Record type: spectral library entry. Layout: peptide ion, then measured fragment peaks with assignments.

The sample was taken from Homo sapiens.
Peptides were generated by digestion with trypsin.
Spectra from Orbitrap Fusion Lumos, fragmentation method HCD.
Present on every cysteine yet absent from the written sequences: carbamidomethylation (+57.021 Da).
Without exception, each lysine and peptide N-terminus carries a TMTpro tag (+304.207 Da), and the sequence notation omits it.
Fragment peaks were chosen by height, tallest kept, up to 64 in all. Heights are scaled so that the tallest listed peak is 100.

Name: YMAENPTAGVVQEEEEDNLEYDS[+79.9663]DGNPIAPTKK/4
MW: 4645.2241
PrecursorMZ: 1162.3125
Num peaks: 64
178.394 6
178.401 5
181.096 8
228.133 9 internal VQ
230.169 5
241.081 4
305.213 5 tag ion
327.165 8 internal PTAG
451.319 23 y_1+
468.277 11 b_1+
538.755 10
540.863 12
541.364 90 y_4++
547.268 14
556.274 8
576.382 9
576.883 73 y_5++
582.786 24
591.791 6
599.317 15 b_2+
611.297 6
611.791 6
620.302 23
634.209 4
670.354 17 b_3+
681.449 8
681.951 60 y_7++
762.466 17
767.483 12 y_9++
799.396 39 b_4+
859.507 7 y_11-H3PO4++
885.444 6 a_5+
908.499 4 y_11++
912.438 6
913.439 100 b_5+
917.020 9 y_12-H3PO4++
920.586 5
921.585 6
926.603 4
970.362 5
998.551 11 y_13-H3PO4++
1047.540 6 y_13++
1063.073 11 y_14-H3PO4++
1080.718 9
1081.721 68 y_4+
1093.529 4 b_7-H2O+
1104.567 6
1111.540 18 b_7+
1113.572 64
1122.578 5
1151.756 5
1152.758 40 y_5+
1164.566 7 b_8-H2O+
1182.576 21 b_8+
1194.668 5
1239.598 23 b_9+
1310.671 5 a_10+
1338.666 33 b_10+
1362.895 27 y_7+
1437.734 21 b_11+
1464.678 6
1533.958 6 y_9+
1562.654 5
1565.792 6 b_12+
Assignment confidence: high, 99%

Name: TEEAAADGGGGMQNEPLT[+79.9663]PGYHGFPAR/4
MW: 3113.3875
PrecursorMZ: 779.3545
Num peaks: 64
149.498 7
149.503 6
175.118 10 y_1+
178.395 12
243.108 5 internal QN
244.092 8 internal NE
258.107 7 internal AAD
294.180 16
332.676 10
340.124 5
342.681 5 y_6++
343.208 20 y_3+
368.195 29
372.150 7 internal QNE
392.157 10 internal PLT[+79.9663]
403.714 23
439.232 10
451.319 7
490.276 5 y_4+
501.250 39 y_9++
535.304 16 b_2+
542.768 40 y_10-H3PO4++
547.297 20 y_5+
553.766 6
599.310 6 y_11-H3PO4++
601.783 5
647.837 39 y_12-H3PO4++
663.344 7
664.346 62 b_3+
684.356 20 y_6+
696.825 36 y_12++
703.352 17
707.387 6 a_4+
714.000 5
730.417 16
734.381 8
735.383 78 b_4+
746.406 7
752.344 6 y_13-H2O++
769.380 9 y_14-H3PO4++
788.411 9 b_5-H2O+
805.418 5
806.420 55 b_5+
824.896 12
833.409 5 y_15-H3PO4++
847.419 8 y_7+
873.884 5 y_15-NH3++
877.457 22 b_6+
904.440 10 y_8+
992.483 23 b_7+
1001.492 100 y_9+
1012.972 11 y_20-H3PO4++
1049.504 8 b_8+
1070.484 8 y_21-H3PO4++
1084.530 22 y_10-H3PO4+
1106.522 9 b_9+
1163.548 5 b_10+
1197.614 6 y_11-H3PO4+
1220.570 15 b_11+
1294.667 33 y_12-H3PO4+
1312.675 6
1351.609 5 b_12+
1392.644 13 y_12+
1423.712 5 y_13-H3PO4+
Assignment confidence: high, 99%

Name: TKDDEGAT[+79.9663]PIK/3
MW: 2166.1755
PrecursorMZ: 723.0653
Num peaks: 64
175.119 4
178.396 22
178.402 5
230.170 11
233.180 4
305.214 7 tag ion
319.193 6
388.288 5
451.320 23 y_1+
477.299 8 b_3++
524.723 7
534.812 18 b_4++
564.403 4 y_2+
597.308 5
597.810 9
599.333 7 b_5++
627.844 7 b_6++
649.365 6
651.662 6
657.332 16
657.665 48
660.777 4
661.456 49 y_3+
663.364 8 b_7++
663.669 10
673.853 6
684.403 13
689.990 9
690.072 6
690.325 17
690.406 100 p-H3PO4+++
695.875 6
696.410 40
704.380 7
704.881 58 b_8-H3PO4++
713.885 4
717.062 5 p-H2O+++
720.421 9
744.494 6 y_4-H3PO4+
745.383 9
776.374 8
809.951 5 b_10-H3PO4++
874.424 6
904.927 5
907.429 4
907.933 8
946.028 4
954.043 5
954.538 14
955.037 24
956.543 13
957.044 19
965.545 3
966.048 6
1001.592 6 y_7-H3PO4+
1004.024 3
1006.032 5
1068.615 4 b_4+
1247.618 3
1248.618 4
1252.630 4
1408.753 6 b_8-H3PO4+
1748.928 3
1758.961 5
Assignment confidence: high, 99%

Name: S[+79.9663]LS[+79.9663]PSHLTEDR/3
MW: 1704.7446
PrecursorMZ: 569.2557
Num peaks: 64
110.071 23 immonium H
175.119 30 y_1+
178.399 6
290.146 18 y_2+
313.203 30
364.741 36
374.236 11
378.756 30
385.693 23 y_6++
416.243 5
419.189 5 y_3+
425.249 14
430.241 6
439.246 12
451.320 14
473.304 13
477.735 9 y_8++
487.321 5 b_2-H3PO4+
489.290 12
489.624 16
497.934 12
498.268 21
498.296 11
503.937 53
503.965 22
504.271 100
504.300 38
509.941 15
509.969 7
510.275 24
510.303 12
520.236 43 y_4+
530.621 5
530.955 8
536.596 7 p-H3PO4+++
536.663 34
536.930 16
536.959 14
542.666 14
556.342 21
574.352 8
580.362 7
586.389 9
630.805 6
631.809 7
632.310 9
633.320 51 y_5+
654.318 9 b_3-H3PO4+
668.345 6
675.334 5
677.844 6
684.365 5
710.357 8
722.415 11
728.473 5
740.426 15
754.383 9
770.378 16 y_6+
820.392 5
839.401 6 y_7-H2O+
857.410 15 y_7+
879.503 16
880.505 25
954.462 6 y_8+
Assignment confidence: high, 99%

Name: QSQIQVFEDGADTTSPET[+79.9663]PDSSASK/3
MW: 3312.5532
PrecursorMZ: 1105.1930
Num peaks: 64
120.080 5 immonium F
138.055 10
178.394 10
178.401 12
185.091 8 internal SP
199.107 6 internal PE-CO
213.086 7 internal PD
217.081 7 internal DT
227.102 10 internal PE
296.123 9
300.118 6 internal PDS
310.139 22
328.150 5
359.119 6 internal DGAD
381.227 11
397.171 7
408.116 20 internal PET[+79.9663]
433.272 21 b_1+
445.256 9
449.166 6 internal FEDG
451.320 37 y_1+
494.790 17
498.270 15 y_7++
520.304 10 b_2+
538.352 41 y_2+
539.788 25 y_8-H3PO4++
609.389 31 y_3+
620.196 5 internal PET[+79.9663]PD
620.369 7 a_3+
635.229 6
648.363 45 b_3+
652.835 20 y_10-H3PO4++
687.346 6
687.847 7
696.351 8 y_11-H3PO4++
696.420 26 y_4+
701.823 26 y_10++
733.451 7 a_4+
745.340 7 y_11++
745.840 7 y_11++ isotope
761.447 55 b_4+
783.452 49 y_5+
889.504 70 b_5+
898.478 9 y_6+
960.578 6 a_6+
977.520 10 y_7-H2O+
988.573 78 b_6+
995.531 100 y_7+
1078.567 23 y_8-H3PO4+
1135.639 34 b_7+
1207.606 6 y_9-H3PO4+
1264.683 20 b_8+
1286.647 5
1304.662 22 y_10-H3PO4+
1322.676 6
1379.709 18 b_9+
1392.700 6
1402.641 13 y_10+
1436.731 6 b_10+
1507.767 10 b_11+
1508.771 11 b_11+ isotope
1622.792 13 b_12+
1724.843 5
1894.907 8 b_15-NH3+
Assignment confidence: high, 99%